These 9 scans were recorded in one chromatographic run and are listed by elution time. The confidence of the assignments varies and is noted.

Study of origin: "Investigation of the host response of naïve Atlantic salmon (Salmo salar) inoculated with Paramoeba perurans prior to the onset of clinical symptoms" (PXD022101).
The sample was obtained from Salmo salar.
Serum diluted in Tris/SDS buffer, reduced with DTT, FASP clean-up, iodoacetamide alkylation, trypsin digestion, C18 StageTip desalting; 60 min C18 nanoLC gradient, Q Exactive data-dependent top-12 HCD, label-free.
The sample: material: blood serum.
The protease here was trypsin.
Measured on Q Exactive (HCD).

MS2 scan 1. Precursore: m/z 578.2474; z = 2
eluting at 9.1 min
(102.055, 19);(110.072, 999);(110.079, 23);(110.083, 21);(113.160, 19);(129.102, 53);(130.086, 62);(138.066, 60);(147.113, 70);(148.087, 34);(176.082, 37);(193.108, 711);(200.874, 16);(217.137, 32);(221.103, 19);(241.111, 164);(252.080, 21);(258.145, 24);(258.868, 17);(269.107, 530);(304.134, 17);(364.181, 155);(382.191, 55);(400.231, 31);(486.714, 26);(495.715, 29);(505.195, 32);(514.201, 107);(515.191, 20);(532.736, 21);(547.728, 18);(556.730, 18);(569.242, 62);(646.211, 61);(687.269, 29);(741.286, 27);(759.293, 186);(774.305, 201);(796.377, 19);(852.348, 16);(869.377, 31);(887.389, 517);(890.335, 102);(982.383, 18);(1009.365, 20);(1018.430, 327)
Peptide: HMISGAC[Carbamidomethyl]TEK, carrying a sodium ion in place of a proton (+21.982 Da) at an undetermined site
Reliability: 0.90
Assigned peaks: 110.072 [immonium H], 269.107 [b2], 887.389 [y8], 1018.430 [y9], 774.305 [y7], 241.111 [a2], 364.181 [b3-H2O], 147.113 [y1], 130.086 [y1-NH3], 569.242 [precursor-H2O^2], 382.191 [b3], 129.102 [y1-H2O], 505.195 [b9^2], 869.377 [y8-H2O], 687.269 [y6], 258.145 [int. ISG]

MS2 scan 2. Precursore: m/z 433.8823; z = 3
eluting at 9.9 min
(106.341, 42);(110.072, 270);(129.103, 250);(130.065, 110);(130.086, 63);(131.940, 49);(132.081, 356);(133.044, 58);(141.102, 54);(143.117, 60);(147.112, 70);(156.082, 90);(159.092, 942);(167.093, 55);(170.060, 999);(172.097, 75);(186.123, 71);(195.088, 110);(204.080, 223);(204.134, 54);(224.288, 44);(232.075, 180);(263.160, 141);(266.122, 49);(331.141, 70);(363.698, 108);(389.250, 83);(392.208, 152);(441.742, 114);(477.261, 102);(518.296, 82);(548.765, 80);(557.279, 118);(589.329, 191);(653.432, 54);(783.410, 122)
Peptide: WC[Carbamidomethyl]AVGHAEK[Carbamidomethyl]GK
Reliability: 0.75
Assigned peaks: 159.092 [immonium W], 110.072 [immonium H], 129.103 [y1-H2O], 204.080 [int. C[Carbamidomethyl]A-CO], 589.329 [y5], 232.075 [int. C[Carbamidomethyl]A], 392.208 [y7^2], 783.410 [y7], 557.279 [y10^2], 441.742 [y8^2], 195.088 [int. GH], 363.698 [y6^2], 477.261 [y9^2], 389.250 [y3], 518.296 [y4], 548.765 [y10-NH3^2], 186.123 [y2-H2O], 147.112 [y1], 331.141 [int. C[Carbamidomethyl]AV], 130.086 [y1-NH3], 133.044 [immonium C(cam)], 167.093 [int. GH-CO], 204.134 [y2], 266.122 [int. GHA]

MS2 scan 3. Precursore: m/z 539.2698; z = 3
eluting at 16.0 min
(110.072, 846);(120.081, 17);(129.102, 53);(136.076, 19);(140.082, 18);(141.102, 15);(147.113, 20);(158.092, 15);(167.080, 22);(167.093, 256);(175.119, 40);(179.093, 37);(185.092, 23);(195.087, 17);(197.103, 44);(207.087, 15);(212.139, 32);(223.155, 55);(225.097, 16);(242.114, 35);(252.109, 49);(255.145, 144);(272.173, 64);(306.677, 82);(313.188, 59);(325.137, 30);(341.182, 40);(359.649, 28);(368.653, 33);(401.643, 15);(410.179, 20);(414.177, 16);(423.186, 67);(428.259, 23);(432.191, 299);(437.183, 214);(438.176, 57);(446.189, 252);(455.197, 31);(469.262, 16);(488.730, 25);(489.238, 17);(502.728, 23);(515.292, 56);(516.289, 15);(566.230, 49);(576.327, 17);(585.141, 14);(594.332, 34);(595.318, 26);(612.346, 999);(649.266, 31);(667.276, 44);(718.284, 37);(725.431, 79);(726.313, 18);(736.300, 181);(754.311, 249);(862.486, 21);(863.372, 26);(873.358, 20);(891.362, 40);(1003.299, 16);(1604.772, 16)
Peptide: H[Carbamidomethyl]GGEQTSHIPSGVPR
Reliability: 0.40
Not ruled out: [Carbamidomethyl]-HGGEQTSHIPSGVPR (prob. 0.30)
Too few site-determining ions to place the modification firmly.
Assigned peaks (top candidate): 612.346 [y6], 110.072 [immonium H], 167.093 [a1], 446.189 [b8^2], 754.311 [b7], 437.183 [b8-H2O^2], 736.300 [b7-H2O], 255.145 [y2-NH3], 306.677 [y6^2], 725.431 [y7], 272.173 [y2], 438.176 [b4], 515.292 [y5], 252.109 [b2], 566.230 [b5], 197.103 [int. SH-CO], 667.276 [b6], 175.119 [y1], 341.182 [int. PSGV], 891.362 [b8], 242.114 [int. PSG], 594.332 [y6-H2O], 368.653 [b7-H2O^2], 649.266 [b6-H2O], 325.137 [b6-H2O^2], 863.372 [a8], 595.318 [y6-NH3], 502.728 [b9^2], 428.259 [y4], 185.092 [int. PS], 167.080 [int. PS-H2O], 862.486 [y8], 873.358 [b8-H2O], 410.179 [a4], 726.313 [a7], 225.097 [int. SH], 207.087 [int. SH-H2O], 158.092 [y1-NH3]

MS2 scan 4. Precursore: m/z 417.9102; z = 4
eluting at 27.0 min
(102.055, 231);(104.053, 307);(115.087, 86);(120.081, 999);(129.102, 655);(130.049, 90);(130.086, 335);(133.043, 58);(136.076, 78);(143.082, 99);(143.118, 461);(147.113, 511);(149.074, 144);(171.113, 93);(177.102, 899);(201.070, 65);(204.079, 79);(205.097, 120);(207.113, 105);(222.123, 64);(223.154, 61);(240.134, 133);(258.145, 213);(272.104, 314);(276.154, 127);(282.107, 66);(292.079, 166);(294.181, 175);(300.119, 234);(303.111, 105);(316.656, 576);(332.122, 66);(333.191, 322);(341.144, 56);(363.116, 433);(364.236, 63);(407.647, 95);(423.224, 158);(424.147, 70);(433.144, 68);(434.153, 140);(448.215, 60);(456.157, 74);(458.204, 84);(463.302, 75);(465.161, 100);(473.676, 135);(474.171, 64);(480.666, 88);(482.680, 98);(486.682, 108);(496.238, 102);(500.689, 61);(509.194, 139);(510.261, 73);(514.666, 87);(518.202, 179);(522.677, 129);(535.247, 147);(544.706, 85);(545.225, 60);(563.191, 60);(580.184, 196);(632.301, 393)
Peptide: MC[Carbamidomethyl]AAEAAVSDDSFEK with a calcium ion in place of two protons (+37.947 Da) (unlocalised)
Reliability: 0.90
Protein match: Albumin 1 (alb1, P21848)
Position in protein: 413-427
Assigned peaks: 120.081 [immonium F], 129.102 [y1-H2O], 147.113 [y1], 363.116 [b3], 130.086 [y1-NH3], 104.053 [immonium M], 102.055 [immonium E], 258.145 [y2-H2O], 518.202 [y9^2], 292.079 [b2], 423.224 [y3], 434.153 [b4], 509.194 [y9-H2O^2], 473.676 [y8-H2O^2], 276.154 [y2], 303.111 [int. C[Carbamidomethyl]AA], 482.680 [y8^2], 544.706 [y10-H2O^2], 510.261 [y4], 424.147 [y7-H2O^2], 433.144 [y7^2], 332.122 [y5^2], 474.171 [y8-NH3^2], 563.191 [b5], 133.043 [immonium C(cam)]

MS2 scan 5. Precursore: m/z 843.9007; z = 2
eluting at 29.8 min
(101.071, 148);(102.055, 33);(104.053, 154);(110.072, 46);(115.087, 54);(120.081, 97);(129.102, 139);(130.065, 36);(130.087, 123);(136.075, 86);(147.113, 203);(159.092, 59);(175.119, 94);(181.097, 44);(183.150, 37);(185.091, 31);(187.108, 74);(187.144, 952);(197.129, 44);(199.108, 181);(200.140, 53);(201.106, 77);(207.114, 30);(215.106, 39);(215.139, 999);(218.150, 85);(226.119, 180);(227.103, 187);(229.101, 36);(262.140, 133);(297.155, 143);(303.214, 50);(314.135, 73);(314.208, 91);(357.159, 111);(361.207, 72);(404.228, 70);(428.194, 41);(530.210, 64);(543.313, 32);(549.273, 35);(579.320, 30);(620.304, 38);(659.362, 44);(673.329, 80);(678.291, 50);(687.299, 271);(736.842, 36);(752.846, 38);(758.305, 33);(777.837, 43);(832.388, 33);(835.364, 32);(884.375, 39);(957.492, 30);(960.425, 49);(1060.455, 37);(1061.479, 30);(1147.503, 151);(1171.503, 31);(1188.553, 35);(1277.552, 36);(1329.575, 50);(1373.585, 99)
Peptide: TIVPESTDGNGPDWAK
Reliability: 0.99
Matched intensity: 62%
Bonds covered: 7 of 15
Order not shown by the fragments: T1-I2, P4-E5, S6-N10, G11-D13
Assigned peaks: 215.139 [b2], 187.144 [a2], 687.299 [y13^2], 147.113 [y1], 227.103 [int. PE], 199.108 [int. PE-CO], 1147.503 [y11], 129.102 [y1-H2O], 130.087 [y1-NH3], 1373.585 [y13], 314.208 [b3], 218.150 [y2], 673.329 [y6], 314.135 [int. PES], 404.228 [y3], 530.210 [int. PESTD], 159.092 [immonium W], 200.140 [y2-H2O], 678.291 [y13-H2O^2], 197.129 [b2-H2O], 736.842 [y14^2], 102.055 [immonium E]

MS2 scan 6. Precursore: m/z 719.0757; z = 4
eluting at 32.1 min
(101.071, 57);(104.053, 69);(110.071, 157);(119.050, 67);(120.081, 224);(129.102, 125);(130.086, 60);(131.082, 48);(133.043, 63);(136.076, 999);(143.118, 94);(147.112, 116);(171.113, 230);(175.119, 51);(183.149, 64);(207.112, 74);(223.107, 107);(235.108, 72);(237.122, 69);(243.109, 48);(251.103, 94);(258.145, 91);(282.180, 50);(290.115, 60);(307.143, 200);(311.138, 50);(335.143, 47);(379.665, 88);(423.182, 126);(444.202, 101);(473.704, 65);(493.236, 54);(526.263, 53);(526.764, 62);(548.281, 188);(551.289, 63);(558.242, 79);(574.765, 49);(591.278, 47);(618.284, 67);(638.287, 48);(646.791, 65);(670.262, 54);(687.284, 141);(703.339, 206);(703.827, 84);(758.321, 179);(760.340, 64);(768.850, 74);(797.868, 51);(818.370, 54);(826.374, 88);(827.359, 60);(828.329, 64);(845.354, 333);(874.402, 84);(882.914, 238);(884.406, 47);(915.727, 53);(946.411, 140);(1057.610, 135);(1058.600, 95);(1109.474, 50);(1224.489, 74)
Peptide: LGSYC[Carbamidomethyl]IK[Carbamidomethyl]HFNQMLDYTSAENHC[Carbamidomethyl]K
Reliability: 0.40
Not ruled out: LGSYC[Carbamidomethyl]IKH[Carbamidomethyl]FNQMLDYTSAENHC[Carbamidomethyl]K (prob. 0.25)
Too few site-determining ions to place the modification firmly.
Assigned peaks (top candidate): 136.076 [immonium Y], 845.354 [y7], 882.914 [b14^2], 171.113 [b2], 120.081 [immonium F], 703.339 [b11^2], 307.143 [y2], 758.321 [y6], 110.071 [immonium H], 687.284 [y5], 946.411 [y8], 423.182 [y7^2], 129.102 [y1-H2O], 147.112 [y1], 223.107 [int. SY-CO], 444.202 [y3], 251.103 [int. SY], 143.118 [a2], 258.145 [b3], 379.665 [y6^2], 874.402 [b14-NH3^2], 558.242 [y4], 768.850 [b12^2], 1224.489 [y10], 104.053 [immonium M], 473.704 [y8^2], 828.329 [y7-NH3], 760.340 [b12-NH3^2], 133.043 [immonium C(cam)], 827.359 [y7-H2O], 130.086 [y1-NH3], 290.115 [y2-NH3], 101.071 [immonium Q], 818.370 [y19^3], 670.262 [y5-NH3], 1109.474 [y9], 243.109 [int. NQ], 335.143 [y5-H2O^2]

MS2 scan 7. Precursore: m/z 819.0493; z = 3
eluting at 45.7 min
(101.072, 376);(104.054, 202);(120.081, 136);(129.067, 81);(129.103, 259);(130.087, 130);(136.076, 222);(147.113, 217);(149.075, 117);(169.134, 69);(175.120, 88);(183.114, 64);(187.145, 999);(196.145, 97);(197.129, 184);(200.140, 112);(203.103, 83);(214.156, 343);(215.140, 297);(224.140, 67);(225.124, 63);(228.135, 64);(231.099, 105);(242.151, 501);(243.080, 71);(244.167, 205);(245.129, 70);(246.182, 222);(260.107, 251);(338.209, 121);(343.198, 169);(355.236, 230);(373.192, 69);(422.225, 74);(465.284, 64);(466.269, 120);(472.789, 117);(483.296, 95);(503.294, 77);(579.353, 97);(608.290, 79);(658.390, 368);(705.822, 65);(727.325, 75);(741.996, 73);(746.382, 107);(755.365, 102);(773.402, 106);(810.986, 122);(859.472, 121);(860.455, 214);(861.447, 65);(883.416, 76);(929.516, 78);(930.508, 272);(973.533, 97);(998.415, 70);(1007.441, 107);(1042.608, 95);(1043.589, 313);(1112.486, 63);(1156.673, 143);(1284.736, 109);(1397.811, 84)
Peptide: TIQVGVISWGTNDLC[Carbamidomethyl]PGGNSDVK plus a potassium ion in place of a proton (+37.956 Da), site not determined
Reliability: 0.40
Assigned peaks: 187.145 [a2], 101.072 [immonium Q], 215.140 [b2], 129.103 [y1-H2O], 246.182 [y2], 147.113 [y1], 197.129 [b2-H2O], 343.198 [b3], 130.087 [y1-NH3], 1007.441 [y19^2], 755.365 [y8-H2O], 1112.486 [y21-NH3^2]

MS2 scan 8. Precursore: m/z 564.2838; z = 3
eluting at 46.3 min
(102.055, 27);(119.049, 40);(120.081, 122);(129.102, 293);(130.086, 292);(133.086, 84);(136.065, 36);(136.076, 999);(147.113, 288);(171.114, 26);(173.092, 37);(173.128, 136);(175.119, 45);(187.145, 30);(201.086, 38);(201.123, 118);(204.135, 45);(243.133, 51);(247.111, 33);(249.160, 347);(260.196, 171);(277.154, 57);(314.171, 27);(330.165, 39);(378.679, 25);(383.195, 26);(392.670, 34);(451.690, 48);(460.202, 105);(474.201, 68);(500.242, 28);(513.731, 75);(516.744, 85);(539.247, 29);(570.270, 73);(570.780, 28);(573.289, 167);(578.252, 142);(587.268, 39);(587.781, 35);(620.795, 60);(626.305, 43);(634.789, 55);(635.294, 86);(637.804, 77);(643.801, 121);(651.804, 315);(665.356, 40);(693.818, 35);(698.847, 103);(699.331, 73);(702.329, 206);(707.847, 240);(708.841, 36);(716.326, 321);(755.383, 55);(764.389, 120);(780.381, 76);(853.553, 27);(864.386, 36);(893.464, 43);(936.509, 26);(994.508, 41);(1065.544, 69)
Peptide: YLYLQNNLIEEIK with a calcium ion in place of two protons (+37.947 Da); the site is not settled
Reliability: 0.40
Assigned peaks: 136.076 [immonium Y], 249.160 [a2], 129.102 [y1-H2O], 130.086 [y1-NH3], 147.113 [y1], 707.847 [y11^2], 260.196 [y2], 764.389 [y12^2], 698.847 [y11-H2O^2], 699.331 [y11-NH3^2], 277.154 [b2], 755.383 [y12-H2O^2], 243.133 [int. EI], 102.055 [immonium E]

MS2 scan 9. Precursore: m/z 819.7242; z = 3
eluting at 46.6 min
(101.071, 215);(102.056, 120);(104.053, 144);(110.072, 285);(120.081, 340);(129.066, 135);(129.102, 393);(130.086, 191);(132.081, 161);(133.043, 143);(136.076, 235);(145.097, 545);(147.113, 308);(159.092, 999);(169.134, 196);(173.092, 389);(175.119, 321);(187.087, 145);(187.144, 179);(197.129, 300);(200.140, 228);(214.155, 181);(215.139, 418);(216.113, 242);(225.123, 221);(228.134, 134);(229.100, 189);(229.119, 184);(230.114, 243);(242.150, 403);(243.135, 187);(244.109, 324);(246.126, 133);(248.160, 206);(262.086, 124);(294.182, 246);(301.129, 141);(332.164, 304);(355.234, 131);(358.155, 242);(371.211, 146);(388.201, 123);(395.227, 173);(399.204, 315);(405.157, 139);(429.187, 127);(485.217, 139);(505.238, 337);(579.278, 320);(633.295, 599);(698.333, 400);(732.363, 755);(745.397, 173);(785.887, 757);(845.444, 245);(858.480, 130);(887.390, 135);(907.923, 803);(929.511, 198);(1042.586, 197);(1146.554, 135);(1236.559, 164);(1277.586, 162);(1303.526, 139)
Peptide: EIEGAC[Carbamidomethyl]INPPVMN[Ammonia-loss]GFIVQSNER
Reliability: 0.40
Assigned peaks: 785.887 [y14^2], 732.363 [y6], 633.295 [y5], 215.139 [a2], 120.081 [immonium F], 505.238 [y4], 175.119 [y1], 294.182 [int. PPV], 845.444 [y7], 225.123 [b2-H2O], 101.071 [immonium Q], 243.135 [b2], 1277.586 [y11], 104.053 [immonium M], 133.043 [immonium C(cam)], 485.217 [int. C[Carbamidomethyl]INP], 1146.554 [y10], 887.390 [b8], 102.056 [a1]